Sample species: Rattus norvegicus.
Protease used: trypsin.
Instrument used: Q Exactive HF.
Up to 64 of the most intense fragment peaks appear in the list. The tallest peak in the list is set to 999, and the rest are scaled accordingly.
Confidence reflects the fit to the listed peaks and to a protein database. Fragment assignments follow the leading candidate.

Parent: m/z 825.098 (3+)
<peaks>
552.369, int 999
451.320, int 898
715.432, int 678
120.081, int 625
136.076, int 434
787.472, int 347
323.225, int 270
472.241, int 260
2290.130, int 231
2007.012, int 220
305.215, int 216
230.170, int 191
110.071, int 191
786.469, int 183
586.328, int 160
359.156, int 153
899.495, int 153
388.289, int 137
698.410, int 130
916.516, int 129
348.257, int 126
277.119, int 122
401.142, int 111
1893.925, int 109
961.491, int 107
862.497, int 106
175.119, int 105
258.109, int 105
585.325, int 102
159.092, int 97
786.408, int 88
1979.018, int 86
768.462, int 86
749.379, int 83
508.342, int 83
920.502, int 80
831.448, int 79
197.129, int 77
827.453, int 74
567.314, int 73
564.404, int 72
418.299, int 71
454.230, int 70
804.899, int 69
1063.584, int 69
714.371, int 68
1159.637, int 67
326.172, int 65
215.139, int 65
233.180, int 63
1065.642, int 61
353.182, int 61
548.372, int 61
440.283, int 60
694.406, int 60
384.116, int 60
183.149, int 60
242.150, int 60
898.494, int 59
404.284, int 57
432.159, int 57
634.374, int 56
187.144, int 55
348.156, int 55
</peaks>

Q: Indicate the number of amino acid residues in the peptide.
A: Length: 19 residues.

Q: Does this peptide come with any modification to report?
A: Yes, list a TMTpro tag on K19.

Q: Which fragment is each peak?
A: 552.369 y_2, 451.320 y_1, 715.432 y_3, 120.081 immonium F, 136.076 immonium Y, 472.241 b_4, 305.215 tag ion, 786.469 y_4, 359.156 TEQ internal, 698.410 b_6, 277.119 FE internal, 401.142 NNGD internal, 258.109 EQ internal, 585.325 b_5, 768.462 y_4-H2O, 197.129 b_2-H2O, 827.453 b_7, 567.314 b_5-H2O, 454.230 b_4-H2O, 326.172 b_3-H2O, 215.139 b_2, 242.150 QL internal, 898.494 b_8, 187.144 a_2, 348.156 FEA internal

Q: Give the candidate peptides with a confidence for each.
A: {"ITEQLIEAINNGDFEAYTK(tmtpro)": "confident, 99%"}

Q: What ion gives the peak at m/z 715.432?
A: m/z 715.432, ion y_3, the last 3 residues (YTK), charge 1+.

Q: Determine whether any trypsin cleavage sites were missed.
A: Missed sites: 0.

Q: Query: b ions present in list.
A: b2, b4, b5, b6, b7 and b8.

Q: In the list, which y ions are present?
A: y1, y2, y3 and y4.